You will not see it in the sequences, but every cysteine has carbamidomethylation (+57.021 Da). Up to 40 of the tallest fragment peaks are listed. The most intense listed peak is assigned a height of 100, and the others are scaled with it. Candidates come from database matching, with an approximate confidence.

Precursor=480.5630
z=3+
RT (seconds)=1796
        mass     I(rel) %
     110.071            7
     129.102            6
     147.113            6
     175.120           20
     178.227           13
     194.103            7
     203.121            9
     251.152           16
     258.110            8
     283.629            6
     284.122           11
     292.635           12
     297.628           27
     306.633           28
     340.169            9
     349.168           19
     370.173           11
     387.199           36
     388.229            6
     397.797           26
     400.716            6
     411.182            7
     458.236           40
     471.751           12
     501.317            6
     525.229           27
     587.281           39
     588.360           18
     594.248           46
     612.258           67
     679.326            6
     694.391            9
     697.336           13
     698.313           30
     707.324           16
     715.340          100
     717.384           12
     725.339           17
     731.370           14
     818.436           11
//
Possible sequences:
1. HLCNSIQEAPDR (confidence 99%)
Error: +3.4 ppm | Intensity explained: 75% | Cleavages seen: 9 of 11 | Observed mass: 1438.667 Da
Assigned peaks:
* 175.12 = y1
* 387.20 = y3
* 194.10 = y3++
* 458.24 = y4
* 587.28 = y5
* 715.34 = y6
* 251.15 = b2
* 411.18 = b3
* 525.23 = b4
* 612.26 = b5
* 306.63 = b5++
* 725.34 = b6
* 370.17 = y3-NH3
* 697.34 = y6-H2O
* 698.31 = y6-NH3
* 349.17 = y6-H2O++
* 594.25 = b5-H2O
* 297.63 = b5-H2O++
* 707.32 = b6-H2O
* 258.11 = internal QE
* 110.07 = imm(H)

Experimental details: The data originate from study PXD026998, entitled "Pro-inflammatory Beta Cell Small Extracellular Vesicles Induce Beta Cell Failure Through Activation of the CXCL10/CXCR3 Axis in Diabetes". This one is from Mus musculus. Sample details: strain: MIN6; material: small extracellular vesicles from beta cells. The enzyme used for digestion was trypsin. Instrument: Orbitrap Fusion Lumos; fragmentation: HCD.